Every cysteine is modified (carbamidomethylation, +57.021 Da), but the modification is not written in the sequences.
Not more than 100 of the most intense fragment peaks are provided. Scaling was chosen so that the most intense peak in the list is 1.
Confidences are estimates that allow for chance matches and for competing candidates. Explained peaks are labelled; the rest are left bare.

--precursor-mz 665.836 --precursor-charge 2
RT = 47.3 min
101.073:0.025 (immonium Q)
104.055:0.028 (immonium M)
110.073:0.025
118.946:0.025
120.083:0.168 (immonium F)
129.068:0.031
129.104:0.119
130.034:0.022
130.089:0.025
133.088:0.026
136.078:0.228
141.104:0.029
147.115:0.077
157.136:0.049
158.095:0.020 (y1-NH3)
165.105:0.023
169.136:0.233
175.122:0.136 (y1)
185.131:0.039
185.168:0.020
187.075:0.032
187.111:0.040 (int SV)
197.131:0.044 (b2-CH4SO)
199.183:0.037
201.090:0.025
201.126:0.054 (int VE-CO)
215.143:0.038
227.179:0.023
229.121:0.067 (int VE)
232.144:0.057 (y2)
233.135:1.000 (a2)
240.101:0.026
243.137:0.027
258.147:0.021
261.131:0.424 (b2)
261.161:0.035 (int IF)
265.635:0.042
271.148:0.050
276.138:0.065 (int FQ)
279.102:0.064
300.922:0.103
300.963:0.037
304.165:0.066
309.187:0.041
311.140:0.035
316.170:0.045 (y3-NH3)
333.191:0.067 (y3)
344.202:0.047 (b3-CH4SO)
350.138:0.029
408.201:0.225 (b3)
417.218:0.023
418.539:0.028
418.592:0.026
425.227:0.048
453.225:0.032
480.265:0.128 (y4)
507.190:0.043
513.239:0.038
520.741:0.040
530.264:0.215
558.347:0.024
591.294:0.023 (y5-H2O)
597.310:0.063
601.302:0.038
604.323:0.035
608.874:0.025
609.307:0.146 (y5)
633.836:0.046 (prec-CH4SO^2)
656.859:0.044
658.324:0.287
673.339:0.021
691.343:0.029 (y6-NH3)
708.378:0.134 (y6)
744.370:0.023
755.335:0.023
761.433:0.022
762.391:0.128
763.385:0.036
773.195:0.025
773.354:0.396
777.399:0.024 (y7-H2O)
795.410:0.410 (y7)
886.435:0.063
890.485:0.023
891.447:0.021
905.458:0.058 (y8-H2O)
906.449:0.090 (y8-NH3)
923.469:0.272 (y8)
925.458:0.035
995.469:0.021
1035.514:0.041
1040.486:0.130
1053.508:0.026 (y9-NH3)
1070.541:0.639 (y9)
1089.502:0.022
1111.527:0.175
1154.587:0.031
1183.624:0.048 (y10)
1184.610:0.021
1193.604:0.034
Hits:
1) M(+15.99)IFQSVEFTGR (99%)
Mods: oxidation on M1
Elemental formula: C59H91N15O18S
Monoisotopic mass: 1329.6387 Da
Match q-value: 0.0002
Another precursor seems to contribute: KGFAEASAYDAIDGAPEER [z=3] - 304.165 -> y2 | 530.264 -> y4 | 601.302 -> y5 | 658.324 -> y6 | 762.391 -> b8 | 773.354 -> y7 | 886.435 -> y8 | 925.458 -> b9 | 1040.486 -> b10 | 1111.527 -> b11

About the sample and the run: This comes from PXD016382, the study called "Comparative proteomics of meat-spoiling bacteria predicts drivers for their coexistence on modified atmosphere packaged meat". The sample: material: bacterial cells; medium: meat simulation medium; time: exponential growth phase. The sample was digested using trypsin. Mass spectrometer Q Exactive HF-X, fragmentation HCD.